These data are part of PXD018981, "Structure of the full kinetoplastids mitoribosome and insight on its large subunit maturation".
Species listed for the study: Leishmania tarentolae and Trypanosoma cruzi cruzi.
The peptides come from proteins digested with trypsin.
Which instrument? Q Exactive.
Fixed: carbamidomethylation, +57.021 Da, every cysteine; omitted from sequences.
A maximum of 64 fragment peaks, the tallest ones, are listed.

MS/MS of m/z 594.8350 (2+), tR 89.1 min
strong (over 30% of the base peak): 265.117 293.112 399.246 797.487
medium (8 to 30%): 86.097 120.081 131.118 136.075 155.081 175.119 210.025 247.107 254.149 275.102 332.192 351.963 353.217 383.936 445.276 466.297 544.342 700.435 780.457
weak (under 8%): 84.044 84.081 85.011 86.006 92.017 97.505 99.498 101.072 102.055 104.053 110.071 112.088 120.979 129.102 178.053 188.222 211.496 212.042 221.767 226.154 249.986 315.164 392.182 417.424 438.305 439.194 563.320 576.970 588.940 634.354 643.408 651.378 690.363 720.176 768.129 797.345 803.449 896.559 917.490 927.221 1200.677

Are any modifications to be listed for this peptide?
No reportable modification.

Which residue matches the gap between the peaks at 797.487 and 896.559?
Here the gap is 99.072, a match for valine (V) with its residue mass of 99.068.

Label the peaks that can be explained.
332.19 y_3 | 445.28 y_4 | 544.34 y_5 | 643.41 y_6 | 700.44 y_7 | 797.49 y_8 | 399.25 y_8^2 | 896.56 y_9 | 293.11 b_2 | 392.18 b_3 | 129.10 y_1-18 | 315.16 y_3-17 | 780.46 y_8-17 | 275.10 b_2-18 | 102.06 a_1 | 265.12 a_2 | 155.08 internal PG | 254.15 internal VPG | 353.22 internal VPGV | 84.04 immonium E-18 | 84.08 immonium K-17 | 86.10 immonium L/I | 136.08 immonium Y

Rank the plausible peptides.
EYVPGVVLNAK [almost certain, 99%]